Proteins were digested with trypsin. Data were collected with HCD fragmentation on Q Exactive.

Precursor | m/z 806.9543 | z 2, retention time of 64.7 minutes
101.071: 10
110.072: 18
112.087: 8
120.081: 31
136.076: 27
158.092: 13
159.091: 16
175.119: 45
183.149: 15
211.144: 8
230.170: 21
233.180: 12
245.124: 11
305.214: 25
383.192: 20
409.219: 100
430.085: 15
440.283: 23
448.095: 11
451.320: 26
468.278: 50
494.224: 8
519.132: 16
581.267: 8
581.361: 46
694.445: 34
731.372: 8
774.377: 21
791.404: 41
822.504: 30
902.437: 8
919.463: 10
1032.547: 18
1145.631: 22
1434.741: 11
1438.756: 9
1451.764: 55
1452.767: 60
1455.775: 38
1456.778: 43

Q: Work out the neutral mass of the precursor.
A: 1611.894 Da = 2 × (m/z − 1.00728).

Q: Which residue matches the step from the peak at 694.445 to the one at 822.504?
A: A difference of 128.059 is observed; it matches glutamine (Q), residue mass 128.059.

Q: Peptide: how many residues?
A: It has 11 residues.

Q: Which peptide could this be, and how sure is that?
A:
1. (+304.21)-YLLQPLGDFSR [high]

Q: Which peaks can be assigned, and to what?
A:
ion	m/z
imm Q	101.071
imm R-NH3	112.087
imm F	120.081
imm Y	136.076
y1-NH3	158.092
y1	175.119
internal PL-CO	183.149
internal PL	211.144
y2-NH3	245.124
whole tag	305.214
internal PLGD	383.192
y3	409.219
a1	440.283
b1	468.278
y5	581.267
b2	581.361
b3	694.445
y7-NH3	774.377
y7	791.404
b4	822.504
y8-NH3	902.437
y8	919.463
y9	1032.547
y10	1145.631

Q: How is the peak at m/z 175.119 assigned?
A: The ion observed at m/z 175.119 is y1. It represents the last residue (R), charge 1+.